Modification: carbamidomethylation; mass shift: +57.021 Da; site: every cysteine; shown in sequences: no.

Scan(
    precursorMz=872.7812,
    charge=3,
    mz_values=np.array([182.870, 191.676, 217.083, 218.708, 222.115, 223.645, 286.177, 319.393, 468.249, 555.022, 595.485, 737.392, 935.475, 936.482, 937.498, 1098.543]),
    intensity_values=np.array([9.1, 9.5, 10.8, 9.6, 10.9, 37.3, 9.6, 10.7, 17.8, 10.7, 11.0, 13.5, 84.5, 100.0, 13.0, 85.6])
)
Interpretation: TSTPILDQYIMAALYPTYENALK
Confidence: toss-up
Not ruled out: none in contention
Neutral mass: 2615.322 Da
Assigned peaks: y8^2 at 468.249; y6 at 737.392; y8 at 935.475; y16-NH3^2 at 936.482; y9 at 1098.543

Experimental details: Organism(s): Nitrososphaera viennensis EN76. The sample: strain: EN76; material: cells; treatment: copper limitation (TETA chelator); time: 13 days; extract: TRIzol protein extract. enzyme=trypsin. Analysis was carried out on Q Exactive Plus. Where isotope peaks gave a fragment's charge, it was converted to its singly charged m/z.